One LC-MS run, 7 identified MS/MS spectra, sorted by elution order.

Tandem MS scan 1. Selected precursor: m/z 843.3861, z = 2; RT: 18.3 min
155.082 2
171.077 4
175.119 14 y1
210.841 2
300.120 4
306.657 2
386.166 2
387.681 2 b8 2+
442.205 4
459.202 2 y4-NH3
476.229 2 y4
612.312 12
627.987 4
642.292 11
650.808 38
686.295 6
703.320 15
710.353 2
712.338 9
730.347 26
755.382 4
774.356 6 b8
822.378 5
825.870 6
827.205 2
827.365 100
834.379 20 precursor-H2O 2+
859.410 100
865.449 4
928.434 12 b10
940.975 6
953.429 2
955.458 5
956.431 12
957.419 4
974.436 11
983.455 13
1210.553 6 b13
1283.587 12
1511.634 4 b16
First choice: GDKGDPGFPGQPGM(ox)PGR
How sure: 0.85

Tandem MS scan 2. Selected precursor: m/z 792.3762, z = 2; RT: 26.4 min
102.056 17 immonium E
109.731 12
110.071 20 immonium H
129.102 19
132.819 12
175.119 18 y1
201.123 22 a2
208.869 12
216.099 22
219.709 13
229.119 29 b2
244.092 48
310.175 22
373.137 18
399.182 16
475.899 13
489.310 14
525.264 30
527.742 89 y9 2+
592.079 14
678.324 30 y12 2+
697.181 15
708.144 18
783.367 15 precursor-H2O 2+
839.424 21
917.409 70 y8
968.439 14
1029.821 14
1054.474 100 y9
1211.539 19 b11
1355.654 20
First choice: VETSLHC(cam)AESPTPR
How sure: 0.90

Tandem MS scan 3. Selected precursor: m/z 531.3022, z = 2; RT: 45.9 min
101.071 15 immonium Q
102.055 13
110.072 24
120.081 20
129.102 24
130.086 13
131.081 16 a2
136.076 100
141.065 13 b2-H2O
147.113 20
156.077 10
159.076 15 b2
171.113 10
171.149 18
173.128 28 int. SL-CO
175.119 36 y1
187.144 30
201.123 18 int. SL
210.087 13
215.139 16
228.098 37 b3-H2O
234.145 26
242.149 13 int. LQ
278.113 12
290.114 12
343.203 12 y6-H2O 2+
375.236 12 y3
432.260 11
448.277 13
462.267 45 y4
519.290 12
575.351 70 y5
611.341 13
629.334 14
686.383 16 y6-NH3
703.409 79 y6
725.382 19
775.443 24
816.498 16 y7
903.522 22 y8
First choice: ASSLQLSSIR
How sure: 0.99

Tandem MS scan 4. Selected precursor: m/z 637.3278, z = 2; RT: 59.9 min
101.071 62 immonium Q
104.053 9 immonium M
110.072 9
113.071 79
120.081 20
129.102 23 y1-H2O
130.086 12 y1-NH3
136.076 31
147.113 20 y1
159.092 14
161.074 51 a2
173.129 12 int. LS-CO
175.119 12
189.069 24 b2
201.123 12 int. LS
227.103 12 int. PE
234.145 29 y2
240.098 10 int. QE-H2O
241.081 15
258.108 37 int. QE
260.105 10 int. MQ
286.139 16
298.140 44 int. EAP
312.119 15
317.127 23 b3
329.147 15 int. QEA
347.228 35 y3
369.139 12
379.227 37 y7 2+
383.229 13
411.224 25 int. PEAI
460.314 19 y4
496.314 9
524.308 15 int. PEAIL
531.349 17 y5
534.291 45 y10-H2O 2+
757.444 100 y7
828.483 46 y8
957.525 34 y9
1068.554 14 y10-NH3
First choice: GMQEAPEAILSK
How sure: 0.99

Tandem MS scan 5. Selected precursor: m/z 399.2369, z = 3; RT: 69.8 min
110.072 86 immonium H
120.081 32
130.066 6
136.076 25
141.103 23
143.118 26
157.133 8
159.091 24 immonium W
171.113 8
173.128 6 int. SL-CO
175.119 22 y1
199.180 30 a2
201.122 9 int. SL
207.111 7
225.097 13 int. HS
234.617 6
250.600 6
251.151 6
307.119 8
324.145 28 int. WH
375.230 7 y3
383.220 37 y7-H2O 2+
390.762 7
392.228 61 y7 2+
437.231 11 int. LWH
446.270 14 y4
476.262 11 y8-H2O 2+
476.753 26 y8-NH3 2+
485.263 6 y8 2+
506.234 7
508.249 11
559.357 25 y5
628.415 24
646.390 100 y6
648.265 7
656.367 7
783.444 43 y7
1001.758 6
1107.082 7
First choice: ILWHSLALSR
How sure: 0.99

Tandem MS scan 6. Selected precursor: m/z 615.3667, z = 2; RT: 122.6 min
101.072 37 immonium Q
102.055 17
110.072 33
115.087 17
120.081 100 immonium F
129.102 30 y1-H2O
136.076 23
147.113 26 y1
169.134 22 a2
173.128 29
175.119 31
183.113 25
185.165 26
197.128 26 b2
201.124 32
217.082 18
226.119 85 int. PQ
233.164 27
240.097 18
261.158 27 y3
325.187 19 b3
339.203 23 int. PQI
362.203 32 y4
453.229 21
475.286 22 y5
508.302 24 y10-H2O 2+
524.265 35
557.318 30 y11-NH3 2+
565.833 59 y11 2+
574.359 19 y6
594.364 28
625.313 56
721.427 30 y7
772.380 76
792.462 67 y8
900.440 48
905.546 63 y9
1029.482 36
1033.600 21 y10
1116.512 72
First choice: VPQIAFVITGGK
How sure: 0.99

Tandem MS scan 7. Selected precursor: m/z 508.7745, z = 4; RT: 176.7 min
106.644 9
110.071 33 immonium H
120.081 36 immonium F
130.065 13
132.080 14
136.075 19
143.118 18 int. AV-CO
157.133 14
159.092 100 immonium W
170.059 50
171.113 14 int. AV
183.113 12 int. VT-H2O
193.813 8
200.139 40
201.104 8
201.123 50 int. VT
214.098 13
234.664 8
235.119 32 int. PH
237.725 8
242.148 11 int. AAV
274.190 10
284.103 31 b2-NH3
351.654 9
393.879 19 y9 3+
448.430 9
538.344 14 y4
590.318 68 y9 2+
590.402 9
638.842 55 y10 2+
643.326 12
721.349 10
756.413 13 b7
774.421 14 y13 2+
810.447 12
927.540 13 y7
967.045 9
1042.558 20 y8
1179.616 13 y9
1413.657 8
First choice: WNLAAVTPHDFIEHILR
How sure: 0.90

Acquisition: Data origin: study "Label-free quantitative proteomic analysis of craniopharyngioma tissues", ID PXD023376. Sample from Homo sapiens. Label-free proteomic comparison of the two craniopharyngioma subtypes, adamantinomatous (ACP) and papillary (PCP), using frozen tumor tissue. Six ACP and six PCP tumors were each analysed by single-run LC-MS/MS to find subtype-associated protein changes. The sample: material: tumor tissue; clinical group: adamantinomatous craniopharyngioma. Enzyme: trypsin. Acquisition: HCD on Q Exactive Plus.